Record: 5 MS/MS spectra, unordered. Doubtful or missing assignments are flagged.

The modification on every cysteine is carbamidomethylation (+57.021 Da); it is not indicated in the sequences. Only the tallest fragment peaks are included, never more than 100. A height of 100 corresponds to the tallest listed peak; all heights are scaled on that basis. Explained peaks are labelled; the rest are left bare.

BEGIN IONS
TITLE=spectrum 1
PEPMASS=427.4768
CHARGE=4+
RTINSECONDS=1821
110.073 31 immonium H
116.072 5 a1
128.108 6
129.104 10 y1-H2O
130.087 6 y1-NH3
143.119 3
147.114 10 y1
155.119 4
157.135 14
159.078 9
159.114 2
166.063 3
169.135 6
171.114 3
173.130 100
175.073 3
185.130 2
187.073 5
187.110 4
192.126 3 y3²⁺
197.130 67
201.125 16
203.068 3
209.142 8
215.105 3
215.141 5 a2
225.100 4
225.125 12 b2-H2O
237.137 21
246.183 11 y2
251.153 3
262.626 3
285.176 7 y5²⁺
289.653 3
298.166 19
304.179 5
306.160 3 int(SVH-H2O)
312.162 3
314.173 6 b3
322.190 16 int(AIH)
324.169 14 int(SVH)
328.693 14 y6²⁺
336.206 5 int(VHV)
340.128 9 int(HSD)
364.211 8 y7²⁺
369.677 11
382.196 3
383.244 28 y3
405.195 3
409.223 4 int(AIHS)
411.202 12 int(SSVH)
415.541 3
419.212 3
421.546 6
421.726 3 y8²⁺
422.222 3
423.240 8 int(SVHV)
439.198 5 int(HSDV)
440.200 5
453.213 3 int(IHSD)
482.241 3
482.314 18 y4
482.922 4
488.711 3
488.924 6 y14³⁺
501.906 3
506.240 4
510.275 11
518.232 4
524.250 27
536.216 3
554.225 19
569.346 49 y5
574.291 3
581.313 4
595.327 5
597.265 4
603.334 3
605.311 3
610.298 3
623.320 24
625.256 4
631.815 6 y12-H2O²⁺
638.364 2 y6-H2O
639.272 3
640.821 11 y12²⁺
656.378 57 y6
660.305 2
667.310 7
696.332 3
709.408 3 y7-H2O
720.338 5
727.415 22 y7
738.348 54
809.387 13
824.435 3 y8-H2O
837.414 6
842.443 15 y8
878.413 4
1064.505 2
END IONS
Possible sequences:
1. (ac)-TVAIHSDVDASSVHVK | 0.99

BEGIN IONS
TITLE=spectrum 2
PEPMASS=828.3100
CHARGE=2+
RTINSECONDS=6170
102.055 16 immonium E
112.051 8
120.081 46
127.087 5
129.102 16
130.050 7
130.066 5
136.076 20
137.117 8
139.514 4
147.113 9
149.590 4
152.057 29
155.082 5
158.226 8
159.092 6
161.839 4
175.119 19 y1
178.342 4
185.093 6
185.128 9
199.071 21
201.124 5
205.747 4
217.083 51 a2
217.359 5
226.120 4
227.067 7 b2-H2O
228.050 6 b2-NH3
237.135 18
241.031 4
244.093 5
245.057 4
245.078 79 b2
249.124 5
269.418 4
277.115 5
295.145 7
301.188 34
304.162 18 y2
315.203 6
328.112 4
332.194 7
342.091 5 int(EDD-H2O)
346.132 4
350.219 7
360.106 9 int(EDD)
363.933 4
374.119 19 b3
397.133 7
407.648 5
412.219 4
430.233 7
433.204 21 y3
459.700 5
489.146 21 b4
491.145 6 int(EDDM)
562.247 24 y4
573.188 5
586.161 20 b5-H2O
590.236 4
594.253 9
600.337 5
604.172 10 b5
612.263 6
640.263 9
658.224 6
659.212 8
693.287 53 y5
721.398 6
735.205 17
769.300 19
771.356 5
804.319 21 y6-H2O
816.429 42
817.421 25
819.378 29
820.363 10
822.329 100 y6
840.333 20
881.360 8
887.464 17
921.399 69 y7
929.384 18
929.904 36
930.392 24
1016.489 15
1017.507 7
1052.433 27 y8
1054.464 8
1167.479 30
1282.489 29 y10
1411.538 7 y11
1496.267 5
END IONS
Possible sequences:
1. N(deam)EEDDMVEMEEER | 0.99

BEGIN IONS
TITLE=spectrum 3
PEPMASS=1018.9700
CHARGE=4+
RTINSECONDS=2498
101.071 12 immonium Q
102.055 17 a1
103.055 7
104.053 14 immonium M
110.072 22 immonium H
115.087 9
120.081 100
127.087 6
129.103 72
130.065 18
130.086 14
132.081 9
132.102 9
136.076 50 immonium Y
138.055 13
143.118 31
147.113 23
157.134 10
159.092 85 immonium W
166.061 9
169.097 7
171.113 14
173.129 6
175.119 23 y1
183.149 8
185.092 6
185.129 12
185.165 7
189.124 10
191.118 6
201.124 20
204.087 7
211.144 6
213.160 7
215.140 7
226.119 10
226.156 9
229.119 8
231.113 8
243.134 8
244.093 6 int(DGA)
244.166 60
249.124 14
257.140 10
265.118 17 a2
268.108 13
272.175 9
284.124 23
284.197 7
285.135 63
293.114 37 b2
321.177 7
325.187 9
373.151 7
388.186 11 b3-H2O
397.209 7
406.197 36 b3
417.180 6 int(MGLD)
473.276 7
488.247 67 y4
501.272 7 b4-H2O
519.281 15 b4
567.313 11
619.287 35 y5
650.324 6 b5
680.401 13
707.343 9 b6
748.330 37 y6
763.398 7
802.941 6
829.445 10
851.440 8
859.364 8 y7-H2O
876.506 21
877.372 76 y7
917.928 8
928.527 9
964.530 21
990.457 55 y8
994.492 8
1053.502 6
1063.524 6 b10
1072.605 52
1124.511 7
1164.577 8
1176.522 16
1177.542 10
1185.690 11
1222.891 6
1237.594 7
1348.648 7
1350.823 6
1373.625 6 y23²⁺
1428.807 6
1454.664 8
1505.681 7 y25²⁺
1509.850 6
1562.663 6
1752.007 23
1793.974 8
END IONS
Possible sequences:
1. EYLIMGLDGATYDLEGHPQYLLDSN(deam)SWIEEMPSER | 0.35
2. EYLIMGLDGATYDLEGHPQ(deam)YLLDSNSWIEEMPSER | 0.30
3. EYLIMGLDGATYDLEGHPQYLLDSNSWIEEMPSER via the M+1 peak | 0.25

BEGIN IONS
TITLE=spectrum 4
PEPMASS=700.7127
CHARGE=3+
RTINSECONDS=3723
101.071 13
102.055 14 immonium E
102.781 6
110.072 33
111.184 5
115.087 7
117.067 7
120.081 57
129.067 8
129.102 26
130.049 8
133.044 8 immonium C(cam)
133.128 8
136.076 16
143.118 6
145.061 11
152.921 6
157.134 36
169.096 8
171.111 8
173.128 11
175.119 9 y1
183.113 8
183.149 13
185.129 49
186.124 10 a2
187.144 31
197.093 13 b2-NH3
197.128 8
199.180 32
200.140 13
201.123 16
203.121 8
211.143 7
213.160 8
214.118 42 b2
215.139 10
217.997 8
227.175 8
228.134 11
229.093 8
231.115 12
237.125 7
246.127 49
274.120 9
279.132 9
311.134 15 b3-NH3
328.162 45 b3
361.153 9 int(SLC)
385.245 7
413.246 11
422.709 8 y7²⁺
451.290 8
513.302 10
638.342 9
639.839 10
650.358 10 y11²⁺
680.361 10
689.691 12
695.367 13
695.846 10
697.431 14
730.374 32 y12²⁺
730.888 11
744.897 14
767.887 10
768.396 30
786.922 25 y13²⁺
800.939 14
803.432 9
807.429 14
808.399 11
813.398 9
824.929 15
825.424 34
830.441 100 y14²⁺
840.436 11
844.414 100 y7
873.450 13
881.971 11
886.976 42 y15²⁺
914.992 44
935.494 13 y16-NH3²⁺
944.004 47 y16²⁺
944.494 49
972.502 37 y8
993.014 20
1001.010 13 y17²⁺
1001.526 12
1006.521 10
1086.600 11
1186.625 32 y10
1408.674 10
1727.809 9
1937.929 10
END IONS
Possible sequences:
1. VNNLSLCLTLKPEENLSR | 0.99

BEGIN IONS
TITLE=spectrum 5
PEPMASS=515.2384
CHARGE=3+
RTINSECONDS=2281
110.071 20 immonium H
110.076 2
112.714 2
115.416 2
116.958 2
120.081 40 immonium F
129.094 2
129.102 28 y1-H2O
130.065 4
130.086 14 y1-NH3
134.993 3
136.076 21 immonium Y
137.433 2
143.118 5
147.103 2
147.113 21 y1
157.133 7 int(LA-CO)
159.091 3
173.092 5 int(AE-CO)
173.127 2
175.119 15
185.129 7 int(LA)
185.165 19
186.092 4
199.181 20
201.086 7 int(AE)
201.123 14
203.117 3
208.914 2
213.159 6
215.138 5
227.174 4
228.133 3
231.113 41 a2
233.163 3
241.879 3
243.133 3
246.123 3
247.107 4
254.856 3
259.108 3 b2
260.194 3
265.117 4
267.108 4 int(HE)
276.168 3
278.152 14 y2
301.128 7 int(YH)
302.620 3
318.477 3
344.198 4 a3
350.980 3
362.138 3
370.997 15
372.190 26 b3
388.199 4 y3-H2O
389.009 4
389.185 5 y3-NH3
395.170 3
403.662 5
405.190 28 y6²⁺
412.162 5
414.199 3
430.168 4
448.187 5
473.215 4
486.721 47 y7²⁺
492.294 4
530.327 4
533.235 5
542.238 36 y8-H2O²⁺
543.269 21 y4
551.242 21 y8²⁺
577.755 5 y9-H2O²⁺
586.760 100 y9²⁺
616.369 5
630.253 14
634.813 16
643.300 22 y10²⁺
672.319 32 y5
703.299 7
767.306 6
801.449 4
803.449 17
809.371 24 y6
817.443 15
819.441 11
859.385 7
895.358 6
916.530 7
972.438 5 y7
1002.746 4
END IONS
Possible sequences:
1. (pyro)-QFLAEYHEHQMK | 0.99

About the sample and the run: The sample under study is from Homo sapiens. Proteins were proteolysed with trypsin. Precursors were fragmented using HCD.